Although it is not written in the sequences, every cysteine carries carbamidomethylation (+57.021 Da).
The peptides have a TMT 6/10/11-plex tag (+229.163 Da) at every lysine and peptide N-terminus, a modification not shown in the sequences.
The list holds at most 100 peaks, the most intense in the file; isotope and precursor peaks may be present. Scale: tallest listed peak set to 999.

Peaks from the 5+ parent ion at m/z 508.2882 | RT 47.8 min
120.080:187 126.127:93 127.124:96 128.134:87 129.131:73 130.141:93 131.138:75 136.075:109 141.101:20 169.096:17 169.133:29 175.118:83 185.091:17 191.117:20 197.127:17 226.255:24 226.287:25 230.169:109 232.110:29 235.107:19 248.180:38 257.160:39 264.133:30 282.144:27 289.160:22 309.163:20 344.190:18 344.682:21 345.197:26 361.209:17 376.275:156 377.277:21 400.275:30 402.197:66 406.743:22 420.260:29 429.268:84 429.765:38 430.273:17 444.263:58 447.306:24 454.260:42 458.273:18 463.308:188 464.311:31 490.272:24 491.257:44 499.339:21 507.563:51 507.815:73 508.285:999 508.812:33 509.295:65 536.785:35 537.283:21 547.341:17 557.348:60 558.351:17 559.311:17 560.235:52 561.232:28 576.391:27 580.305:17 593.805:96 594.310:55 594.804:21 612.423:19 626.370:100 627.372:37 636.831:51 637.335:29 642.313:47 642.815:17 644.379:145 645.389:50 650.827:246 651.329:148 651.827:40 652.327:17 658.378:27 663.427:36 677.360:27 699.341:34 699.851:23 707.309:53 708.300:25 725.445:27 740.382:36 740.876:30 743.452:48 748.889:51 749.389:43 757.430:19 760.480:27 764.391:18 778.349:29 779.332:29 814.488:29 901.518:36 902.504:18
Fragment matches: 126.127: reporter ion; 127.124: reporter ion; 128.134: reporter ion; 129.131: reporter ion; 130.141: reporter ion; 131.138: reporter ion; 230.169: cleaved tag; 264.133: int(PPS-H2O); 282.144: int(PPS); 376.275: y1; 377.277: y1 M+1; 406.743: b5^2; 420.260: y6-H2O^2; 429.268: y6^2; 463.308: y2; 464.311: y2 M+1; 508.285: p^5; 536.785: b7^2; 537.283: b7^2 M+1; 576.391: y3; 593.805: b8^2; 594.310: b8^2 M+1; 642.313: b9-NH3^2; 642.815: b9-NH3^2 M+1; 650.827: b9^2; 651.329: b9^2 M+1; 651.827: b9^2 M+2; 652.327: b9^2 M+3; 663.427: y4; 699.341: b10^2; 740.382: b11-NH3^2; 743.452: y5-NH3; 748.889: b11^2; 749.389: b11^2 M+1; 760.480: y5
Top candidate: SLRPEMENNPVLAPPSLSK
Posterior probability: 0.99
PTMs: only the fixed ones
Formula: C106[13C]8H191N27[15N]2O33S
Mass error: -1.7 ppm
Intensity explained: 57%
Cleavages seen: 12 of 18
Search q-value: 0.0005
Organism: Homo sapiens

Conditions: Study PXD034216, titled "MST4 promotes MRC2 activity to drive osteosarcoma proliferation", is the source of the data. Sample: Homo sapiens. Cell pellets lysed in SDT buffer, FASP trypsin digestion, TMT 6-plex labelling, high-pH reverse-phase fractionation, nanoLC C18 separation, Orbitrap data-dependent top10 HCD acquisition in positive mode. Conditions of this sample: strain: SaOS-2; material: osteosarcoma cells; tmt mix: MST4 overexpression and empty vector control, three replicates each. Digestion protease: trypsin. MS/MS on Orbitrap Fusion, fragmentation by HCD.